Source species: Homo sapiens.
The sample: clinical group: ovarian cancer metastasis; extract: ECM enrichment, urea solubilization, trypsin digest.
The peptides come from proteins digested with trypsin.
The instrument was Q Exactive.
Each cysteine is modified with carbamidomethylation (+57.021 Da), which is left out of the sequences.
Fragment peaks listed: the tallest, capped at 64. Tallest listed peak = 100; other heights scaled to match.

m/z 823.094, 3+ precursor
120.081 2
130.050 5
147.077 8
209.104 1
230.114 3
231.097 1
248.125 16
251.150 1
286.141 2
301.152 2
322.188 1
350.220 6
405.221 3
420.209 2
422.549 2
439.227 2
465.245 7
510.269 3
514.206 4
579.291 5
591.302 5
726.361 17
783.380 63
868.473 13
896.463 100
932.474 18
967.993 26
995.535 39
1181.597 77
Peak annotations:
147.077  y1 +Q
248.125  y2 +T
420.209  y4 +TA
350.220  b3 +VIH
465.245  b4 +D
579.291  b5 +N
726.361  b6 +F
783.380  b7 +G
896.463  b8 +I
995.535  b9 +V
1181.597  b11 +EG
591.302  b11²⁺
932.474  b17²⁺
967.993  b18²⁺ +A
130.050  y1-NH3
230.114  y2-H2O
231.097  y2-NH3
301.152  y3-H2O
868.473  a8
209.104  int HA
251.150  int IH
286.141  int VEG
322.188  int HAI
439.227  int TTVH
514.206  int HDNF
120.081  immonium F
First choice: VIHDNFGIVEGLMTTVHAITATQ
Match confidence: 99%
Modified residues: none; Monoisotopic mass: 2466.2577 Da; Taxon: Homo sapiens; Order taken from the database: V1-H3, E10-G11, L12-H17, T20-A21